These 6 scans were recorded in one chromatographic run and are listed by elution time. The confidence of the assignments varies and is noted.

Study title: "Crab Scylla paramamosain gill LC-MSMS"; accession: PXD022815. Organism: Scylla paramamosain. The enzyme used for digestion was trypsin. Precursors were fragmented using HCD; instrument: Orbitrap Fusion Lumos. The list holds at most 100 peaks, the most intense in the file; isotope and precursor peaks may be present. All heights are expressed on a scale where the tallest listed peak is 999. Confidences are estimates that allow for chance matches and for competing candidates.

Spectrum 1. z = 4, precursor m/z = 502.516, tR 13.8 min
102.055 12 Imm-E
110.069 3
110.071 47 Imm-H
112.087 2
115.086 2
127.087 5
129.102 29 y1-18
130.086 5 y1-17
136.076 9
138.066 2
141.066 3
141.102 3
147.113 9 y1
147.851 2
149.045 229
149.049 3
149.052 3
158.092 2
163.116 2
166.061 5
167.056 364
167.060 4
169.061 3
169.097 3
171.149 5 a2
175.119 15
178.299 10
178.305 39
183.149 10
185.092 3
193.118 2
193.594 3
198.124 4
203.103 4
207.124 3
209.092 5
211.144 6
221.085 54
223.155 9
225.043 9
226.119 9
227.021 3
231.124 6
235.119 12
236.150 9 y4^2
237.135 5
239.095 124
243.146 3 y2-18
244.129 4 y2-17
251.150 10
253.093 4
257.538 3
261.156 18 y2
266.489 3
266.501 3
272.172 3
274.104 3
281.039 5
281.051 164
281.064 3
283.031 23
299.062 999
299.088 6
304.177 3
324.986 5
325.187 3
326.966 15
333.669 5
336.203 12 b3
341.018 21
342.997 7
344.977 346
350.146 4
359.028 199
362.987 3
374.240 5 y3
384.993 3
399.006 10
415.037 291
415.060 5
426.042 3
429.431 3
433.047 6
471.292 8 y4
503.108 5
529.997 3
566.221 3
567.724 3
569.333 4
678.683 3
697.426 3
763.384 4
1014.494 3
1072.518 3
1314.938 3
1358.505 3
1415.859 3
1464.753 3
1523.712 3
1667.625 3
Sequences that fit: {"VVHLAKHPHDSEGEPINK": "40%", "something unlisted": "60%"}
Observed mass: 2006.035 Da

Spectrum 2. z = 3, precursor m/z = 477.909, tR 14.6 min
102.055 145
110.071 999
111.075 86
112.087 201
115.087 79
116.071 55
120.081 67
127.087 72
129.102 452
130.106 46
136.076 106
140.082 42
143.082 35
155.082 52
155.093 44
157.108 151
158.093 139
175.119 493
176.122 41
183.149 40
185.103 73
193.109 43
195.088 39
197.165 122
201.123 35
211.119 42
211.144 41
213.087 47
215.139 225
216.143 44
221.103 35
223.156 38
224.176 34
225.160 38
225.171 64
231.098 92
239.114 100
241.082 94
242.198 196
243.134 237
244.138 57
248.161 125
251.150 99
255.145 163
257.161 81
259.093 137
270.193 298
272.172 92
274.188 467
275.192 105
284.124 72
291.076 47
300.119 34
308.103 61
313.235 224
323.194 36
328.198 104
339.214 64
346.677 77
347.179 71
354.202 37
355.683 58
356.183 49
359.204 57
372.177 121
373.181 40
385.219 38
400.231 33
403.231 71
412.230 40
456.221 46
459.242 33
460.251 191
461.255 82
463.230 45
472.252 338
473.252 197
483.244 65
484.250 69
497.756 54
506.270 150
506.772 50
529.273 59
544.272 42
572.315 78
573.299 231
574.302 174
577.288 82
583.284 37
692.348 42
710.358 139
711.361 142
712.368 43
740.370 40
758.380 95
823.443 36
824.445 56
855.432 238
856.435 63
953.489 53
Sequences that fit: not identified
Observed mass: 1430.705 Da

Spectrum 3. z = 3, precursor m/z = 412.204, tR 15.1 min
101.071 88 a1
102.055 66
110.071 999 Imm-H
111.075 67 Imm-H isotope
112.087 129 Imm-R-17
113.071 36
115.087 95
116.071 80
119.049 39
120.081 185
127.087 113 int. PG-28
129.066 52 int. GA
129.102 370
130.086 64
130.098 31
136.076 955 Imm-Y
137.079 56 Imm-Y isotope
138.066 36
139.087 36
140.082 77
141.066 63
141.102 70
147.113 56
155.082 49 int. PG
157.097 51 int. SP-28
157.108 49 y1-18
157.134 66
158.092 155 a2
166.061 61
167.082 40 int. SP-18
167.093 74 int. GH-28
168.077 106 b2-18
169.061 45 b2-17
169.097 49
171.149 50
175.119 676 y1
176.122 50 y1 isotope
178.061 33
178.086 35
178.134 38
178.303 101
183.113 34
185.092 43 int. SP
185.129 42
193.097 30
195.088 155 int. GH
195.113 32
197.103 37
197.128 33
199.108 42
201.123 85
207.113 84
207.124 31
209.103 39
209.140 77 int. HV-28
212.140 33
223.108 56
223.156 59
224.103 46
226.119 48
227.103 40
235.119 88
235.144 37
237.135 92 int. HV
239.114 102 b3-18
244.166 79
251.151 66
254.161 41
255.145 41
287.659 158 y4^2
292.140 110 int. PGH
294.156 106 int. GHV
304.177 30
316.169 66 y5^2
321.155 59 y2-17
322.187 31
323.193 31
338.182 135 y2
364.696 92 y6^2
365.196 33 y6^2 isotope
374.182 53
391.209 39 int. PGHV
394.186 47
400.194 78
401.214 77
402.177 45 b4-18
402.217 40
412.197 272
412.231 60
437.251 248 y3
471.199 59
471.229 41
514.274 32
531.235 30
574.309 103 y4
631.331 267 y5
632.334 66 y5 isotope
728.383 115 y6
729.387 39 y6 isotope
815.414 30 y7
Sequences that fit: {"QGAYSPGHVYR": "99%"}
Elemental formula: C55H79N17O16
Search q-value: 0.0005
Organism: Scylla paramamosain
Observed mass: 1233.590 Da

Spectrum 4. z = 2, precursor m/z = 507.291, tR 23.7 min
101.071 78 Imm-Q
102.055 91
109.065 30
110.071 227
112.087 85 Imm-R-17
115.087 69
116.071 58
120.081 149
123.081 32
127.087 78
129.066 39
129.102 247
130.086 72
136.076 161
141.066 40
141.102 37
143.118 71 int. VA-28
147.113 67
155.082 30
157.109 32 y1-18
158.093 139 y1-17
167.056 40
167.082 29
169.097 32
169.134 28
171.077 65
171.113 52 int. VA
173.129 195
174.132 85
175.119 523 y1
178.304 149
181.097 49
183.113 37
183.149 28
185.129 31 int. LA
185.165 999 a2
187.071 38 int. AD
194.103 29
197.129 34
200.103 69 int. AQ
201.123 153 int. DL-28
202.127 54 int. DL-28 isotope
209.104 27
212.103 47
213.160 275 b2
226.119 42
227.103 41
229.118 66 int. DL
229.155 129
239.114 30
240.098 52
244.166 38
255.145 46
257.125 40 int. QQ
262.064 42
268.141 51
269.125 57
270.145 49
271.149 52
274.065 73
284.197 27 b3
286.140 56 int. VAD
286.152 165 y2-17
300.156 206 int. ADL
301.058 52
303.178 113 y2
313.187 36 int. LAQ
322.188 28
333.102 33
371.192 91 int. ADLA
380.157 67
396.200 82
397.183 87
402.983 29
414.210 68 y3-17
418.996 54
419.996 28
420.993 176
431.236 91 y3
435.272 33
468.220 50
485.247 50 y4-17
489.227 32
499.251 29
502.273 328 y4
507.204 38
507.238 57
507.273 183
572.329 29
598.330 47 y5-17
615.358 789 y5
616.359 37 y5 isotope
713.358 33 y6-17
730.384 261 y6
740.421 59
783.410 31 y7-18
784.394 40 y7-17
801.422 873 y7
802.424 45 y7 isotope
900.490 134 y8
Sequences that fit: {"LVADLAQQR": "99%"}
Elemental formula: C43H76N14O14
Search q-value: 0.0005
Organism: Scylla paramamosain
Observed mass: 1012.567 Da

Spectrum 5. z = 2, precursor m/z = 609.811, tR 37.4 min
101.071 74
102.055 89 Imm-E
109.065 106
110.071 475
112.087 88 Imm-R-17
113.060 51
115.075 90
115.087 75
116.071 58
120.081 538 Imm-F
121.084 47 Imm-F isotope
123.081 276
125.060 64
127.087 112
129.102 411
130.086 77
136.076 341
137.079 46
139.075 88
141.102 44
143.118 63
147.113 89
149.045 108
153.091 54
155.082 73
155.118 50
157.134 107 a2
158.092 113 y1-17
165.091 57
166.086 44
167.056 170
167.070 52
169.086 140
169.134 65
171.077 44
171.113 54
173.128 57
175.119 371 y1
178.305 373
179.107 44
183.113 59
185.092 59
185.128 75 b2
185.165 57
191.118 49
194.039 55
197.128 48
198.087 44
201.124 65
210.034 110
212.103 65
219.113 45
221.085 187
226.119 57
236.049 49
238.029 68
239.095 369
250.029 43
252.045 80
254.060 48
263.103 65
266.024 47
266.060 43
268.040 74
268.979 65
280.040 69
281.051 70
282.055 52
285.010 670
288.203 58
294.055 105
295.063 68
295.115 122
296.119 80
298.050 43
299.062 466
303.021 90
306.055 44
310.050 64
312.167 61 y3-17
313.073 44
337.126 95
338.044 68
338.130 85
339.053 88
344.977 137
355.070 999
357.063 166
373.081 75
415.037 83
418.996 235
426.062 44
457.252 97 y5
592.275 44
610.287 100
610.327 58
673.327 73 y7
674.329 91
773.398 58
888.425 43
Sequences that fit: {"LAFDVSEAGPGR": "90%"}
Elemental formula: C53H83N15O18
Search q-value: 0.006
Organism: Scylla paramamosain
Observed mass: 1217.607 Da

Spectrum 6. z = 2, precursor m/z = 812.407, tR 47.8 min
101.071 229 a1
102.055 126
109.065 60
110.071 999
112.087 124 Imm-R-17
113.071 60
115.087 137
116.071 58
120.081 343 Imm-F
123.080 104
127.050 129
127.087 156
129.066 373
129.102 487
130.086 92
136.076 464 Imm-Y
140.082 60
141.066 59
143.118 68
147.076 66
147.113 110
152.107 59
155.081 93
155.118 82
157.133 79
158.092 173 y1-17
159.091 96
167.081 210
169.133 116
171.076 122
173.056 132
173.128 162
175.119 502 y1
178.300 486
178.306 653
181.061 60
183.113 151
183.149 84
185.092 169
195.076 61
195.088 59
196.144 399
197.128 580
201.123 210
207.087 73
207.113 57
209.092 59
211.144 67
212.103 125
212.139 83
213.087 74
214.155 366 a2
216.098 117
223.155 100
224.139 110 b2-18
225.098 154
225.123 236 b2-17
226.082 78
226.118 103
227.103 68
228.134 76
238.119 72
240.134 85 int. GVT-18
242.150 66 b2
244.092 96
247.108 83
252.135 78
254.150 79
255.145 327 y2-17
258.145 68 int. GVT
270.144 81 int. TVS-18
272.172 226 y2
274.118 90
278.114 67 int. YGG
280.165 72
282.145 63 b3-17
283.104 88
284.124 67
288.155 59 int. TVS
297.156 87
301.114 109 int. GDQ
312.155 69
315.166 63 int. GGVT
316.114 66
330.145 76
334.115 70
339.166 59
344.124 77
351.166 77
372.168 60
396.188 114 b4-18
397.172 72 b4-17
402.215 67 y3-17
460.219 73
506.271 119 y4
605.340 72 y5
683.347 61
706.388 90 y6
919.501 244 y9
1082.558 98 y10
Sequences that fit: {"QIGDQYGGVTVSFPR": "99%"}
Elemental formula: C72H110N20O23
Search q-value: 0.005
Organism: Scylla paramamosain
Observed mass: 1622.799 Da